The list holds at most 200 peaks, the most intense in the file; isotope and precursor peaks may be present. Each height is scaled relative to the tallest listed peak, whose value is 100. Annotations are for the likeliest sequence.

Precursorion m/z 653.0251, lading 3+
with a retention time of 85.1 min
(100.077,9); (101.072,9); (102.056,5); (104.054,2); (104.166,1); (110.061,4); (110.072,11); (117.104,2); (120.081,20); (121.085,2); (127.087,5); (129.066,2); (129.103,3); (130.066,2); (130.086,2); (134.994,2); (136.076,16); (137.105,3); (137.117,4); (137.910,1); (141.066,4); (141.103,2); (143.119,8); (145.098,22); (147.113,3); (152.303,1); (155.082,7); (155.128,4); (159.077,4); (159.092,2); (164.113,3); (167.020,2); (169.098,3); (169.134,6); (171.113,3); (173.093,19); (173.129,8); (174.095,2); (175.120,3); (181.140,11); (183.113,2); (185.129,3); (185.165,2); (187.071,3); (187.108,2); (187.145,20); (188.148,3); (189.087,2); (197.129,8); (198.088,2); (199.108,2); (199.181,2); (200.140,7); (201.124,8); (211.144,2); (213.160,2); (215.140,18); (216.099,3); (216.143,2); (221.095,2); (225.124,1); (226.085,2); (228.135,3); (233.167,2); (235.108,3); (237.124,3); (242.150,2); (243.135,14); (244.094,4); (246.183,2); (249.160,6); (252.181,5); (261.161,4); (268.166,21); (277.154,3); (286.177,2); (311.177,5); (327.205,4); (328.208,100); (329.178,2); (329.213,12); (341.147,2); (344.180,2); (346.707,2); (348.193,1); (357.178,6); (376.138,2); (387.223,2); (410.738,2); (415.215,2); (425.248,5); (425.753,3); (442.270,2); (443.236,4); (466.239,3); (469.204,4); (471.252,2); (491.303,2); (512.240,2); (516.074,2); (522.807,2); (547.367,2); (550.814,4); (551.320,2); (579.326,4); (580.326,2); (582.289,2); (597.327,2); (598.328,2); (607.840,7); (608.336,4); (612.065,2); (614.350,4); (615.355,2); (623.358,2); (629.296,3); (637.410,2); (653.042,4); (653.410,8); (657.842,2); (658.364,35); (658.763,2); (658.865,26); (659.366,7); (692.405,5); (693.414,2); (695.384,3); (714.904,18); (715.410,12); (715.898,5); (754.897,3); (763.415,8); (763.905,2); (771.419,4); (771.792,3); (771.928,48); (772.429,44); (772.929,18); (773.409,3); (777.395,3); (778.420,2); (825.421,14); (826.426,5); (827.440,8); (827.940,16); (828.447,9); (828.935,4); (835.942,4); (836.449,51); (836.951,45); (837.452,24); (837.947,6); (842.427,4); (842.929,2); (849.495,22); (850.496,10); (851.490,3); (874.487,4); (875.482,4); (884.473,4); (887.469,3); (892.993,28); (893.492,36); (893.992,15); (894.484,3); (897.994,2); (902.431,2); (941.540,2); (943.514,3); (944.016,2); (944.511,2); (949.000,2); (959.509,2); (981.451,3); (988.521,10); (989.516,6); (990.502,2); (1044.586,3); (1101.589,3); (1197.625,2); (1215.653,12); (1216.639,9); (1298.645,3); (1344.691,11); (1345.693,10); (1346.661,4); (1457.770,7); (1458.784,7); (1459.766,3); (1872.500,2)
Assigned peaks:
* 181.140 = y1+
* 328.208 = y2+
* 443.236 = y3+
* 629.296 = y5+
* 825.421 = y7+
* 550.814 = y9++
* 607.840 = y10++
* 658.364 = y11++
* 714.904 = y12++
* 771.928 = y13++
* 836.449 = y14++
* 892.993 = y15++
* 943.514 = y16++
* 173.093 = b2+
* 286.177 = b3+
* 164.113 = y1-NH3+
* 763.415 = y13-NH3++
* 827.440 = y14-H2O++
* 827.940 = y14-NH3++
* 884.473 = y15-NH3++
* 155.082 = b2-H2O+
* 268.166 = b3-H2O+
* 512.240 = b5-NH3+
* 145.098 = a2+
* 159.077 = internal GE-CO
* 169.134 = internal PV-CO
* 187.071 = internal GE
* 187.145 = internal TL-CO
* 197.129 = internal PV
* 198.088 = internal TN-H2O
* 200.140 = internal NI-CO
* 215.140 = internal TL
* 216.099 = internal TN
* 225.124 = internal LE-H2O
* 226.085 = internal EN-H2O
* 228.135 = internal NI
* 243.135 = internal LE
* 244.094 = internal EN
* 344.180 = internal TLE
* 357.178 = internal LEN
* 442.270 = internal ITNL
* 491.303 = internal TNLR(+6)
* 102.056 = E immonium
* 120.081 = F immonium
* 121.085 = F immonium isotope
* 174.095 = b2+ isotope
* 188.148 = internal TL-CO isotope
* 216.143 = internal TL isotope
* 329.213 = y2+ isotope
* 551.320 = y9++ isotope
* 608.336 = y10++ isotope
* 658.865 = y11++ isotope
* 659.366 = y11++ 2nd isotope
* 715.410 = y12++ isotope
* 772.429 = y13++ isotope
* 772.929 = y13++ 2nd isotope
* 826.426 = y7+ isotope
* 828.447 = y14-NH3++ isotope
* 836.951 = y14++ isotope
* 837.452 = y14++ 2nd isotope
* 837.947 = y14++ 3rd isotope
* 893.492 = y15++ isotope
* 893.992 = y15++ 2nd isotope
* 944.016 = y16++ isotope
* 944.511 = y16++ 2nd isotope
Best candidate: ATLENITNLR(+6)PVGEDFR(+6)
Assignment confidence: confident, 99%
Modifications: a heavy SILAC label on R10 and a heavy SILAC label on R17
Theoretical neutral mass: 1956.0467 Da
Precursor mass error: +3.4 ppm
Matched intensity: 64%
Cleavages seen: 13 of 16
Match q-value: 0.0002

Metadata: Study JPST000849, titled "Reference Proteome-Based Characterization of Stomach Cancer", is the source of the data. This one is from Homo sapiens. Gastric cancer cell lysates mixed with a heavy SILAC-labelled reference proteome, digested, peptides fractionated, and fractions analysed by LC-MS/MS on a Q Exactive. Sample details: strain: SNU-16; material: cells; health: stomach cancer; fraction: fraction 6. Digestion: trypsin. The mass spectrometer used was Q Exactive, with HCD as the fragmentation method.